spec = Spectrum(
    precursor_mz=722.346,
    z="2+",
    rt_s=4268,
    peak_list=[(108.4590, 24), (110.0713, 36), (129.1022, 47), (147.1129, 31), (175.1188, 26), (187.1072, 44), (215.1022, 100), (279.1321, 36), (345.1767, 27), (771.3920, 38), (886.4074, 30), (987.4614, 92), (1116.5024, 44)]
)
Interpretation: DVLETDC[+57.0215]HVLSR
Conf.: 99%
Competing matches: none found
Mods: carbamidomethylation on C7; Formula: C59H98N18O22S; Monoisotopic mass: 1442.6824 Da; Bonds covered: 6 of 11; Precursor neutral mass: 1442.677 Da; Specificity: one end was not made by the enzyme; Residues the ladder does not order: D1-V2, C7-S11
Marked peaks:
175.1188,y1
771.3920,y6
886.4074,y7
987.4614,y8
1116.5024,y9
215.1022,b2
187.1072,a2
110.0713,immonium H

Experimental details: The proteins had been digested by trypsin. Acquired on Q Exactive Plus.